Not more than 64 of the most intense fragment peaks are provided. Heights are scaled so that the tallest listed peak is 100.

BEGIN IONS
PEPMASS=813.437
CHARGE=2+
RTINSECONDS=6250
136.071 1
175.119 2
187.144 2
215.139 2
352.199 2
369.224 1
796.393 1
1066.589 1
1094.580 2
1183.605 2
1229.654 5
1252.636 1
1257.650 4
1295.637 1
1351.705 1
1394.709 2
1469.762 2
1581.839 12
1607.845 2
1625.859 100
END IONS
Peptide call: TIVEFLGQIAYPPR plus a sodium ion in place of a proton (+21.982 Da), site not determined (confidence 40%)
Precursor neutral mass: 1624.859 Da
Explained peaks: 175.119 is y1, 187.144 is a2, 215.139 is b2, 352.199 is y3-NH3, 369.224 is y3, 1066.589 is a10, 1094.580 is b10, 1229.654 is a11, 1257.650 is b11, 1295.637 is y11-NH3, 1394.709 is y12-NH3, 1625.859 is precursor

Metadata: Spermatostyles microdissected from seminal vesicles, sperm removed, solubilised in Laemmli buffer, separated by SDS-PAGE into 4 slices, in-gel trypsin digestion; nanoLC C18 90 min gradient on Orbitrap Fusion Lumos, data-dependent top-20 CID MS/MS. Conditions of this sample: organism: Cuerna striata; material: spermatostyles (pooled from several males); extract: SDS-PAGE gel slice, in-gel tryptic digest; fraction: gel slice 4. Digestion protease: trypsin. What were the spectra measured on? Orbitrap Fusion Lumos.